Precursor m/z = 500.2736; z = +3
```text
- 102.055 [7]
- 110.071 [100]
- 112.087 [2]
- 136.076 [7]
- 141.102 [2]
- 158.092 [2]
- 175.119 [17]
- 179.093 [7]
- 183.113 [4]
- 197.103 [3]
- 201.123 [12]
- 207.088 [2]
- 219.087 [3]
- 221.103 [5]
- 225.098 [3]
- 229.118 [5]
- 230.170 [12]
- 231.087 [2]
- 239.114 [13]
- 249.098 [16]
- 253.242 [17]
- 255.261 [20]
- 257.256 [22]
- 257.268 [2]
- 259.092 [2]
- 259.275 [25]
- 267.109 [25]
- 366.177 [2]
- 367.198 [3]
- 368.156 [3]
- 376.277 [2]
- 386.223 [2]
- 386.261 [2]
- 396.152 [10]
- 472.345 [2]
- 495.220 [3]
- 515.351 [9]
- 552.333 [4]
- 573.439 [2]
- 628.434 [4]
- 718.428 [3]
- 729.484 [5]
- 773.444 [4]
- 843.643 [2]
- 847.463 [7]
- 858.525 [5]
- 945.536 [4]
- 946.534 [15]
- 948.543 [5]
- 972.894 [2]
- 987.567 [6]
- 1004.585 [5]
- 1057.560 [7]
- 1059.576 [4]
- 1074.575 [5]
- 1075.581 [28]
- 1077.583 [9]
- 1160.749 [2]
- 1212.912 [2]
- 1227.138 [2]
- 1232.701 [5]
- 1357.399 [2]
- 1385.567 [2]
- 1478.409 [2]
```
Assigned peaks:
175.119  y1 +R
1004.585  y6
552.333  y7^2+ +V
1232.701  y8 +E
267.109  b2 +[Acetyl]-SH
396.152  b3 +E
495.220  b4 +V
158.092  y1-17
515.351  y2-17
628.434  y3-17
729.484  y4-17
858.525  y5-17
987.567  y6-17
249.098  b2-18
102.055  a1
239.114  a2
368.156  a3
201.123  int. EV-28
229.118  int. EV
259.092  int. EE
366.177  int. HEV
110.071  immonium H
112.087  immonium R-17
230.170  whole tag
Match: [Acetyl]-SHEVEETLK[TMT6plex]R (0.90)
Modifications: acetylation on the N-terminus and a TMT 6/10/11-plex tag on K9 | Chemical formula: C61[13C]4H108N17[15N]O22 | Theoretical neutral mass: 1497.7990 Da | Explained intensity: 53% | Bond coverage: 4 of 9 | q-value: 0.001 | Observed mass: 1497.799 Da | Residues the ladder does not order: S1-H2, E5-K9

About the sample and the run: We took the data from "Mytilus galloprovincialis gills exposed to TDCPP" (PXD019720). The specimen is from Mytilus galloprovincialis. Experimental condition: run type: fraction series; material: gills; mixed conditions: control, solvent control (acetone) and TDCPP 10 µg/L at 7 and 28 days; extract: high pH reversed-phase peptide fraction; fraction: fraction 1. The peptides result from digestion with trypsin. Instrument used: LTQ Orbitrap Elite.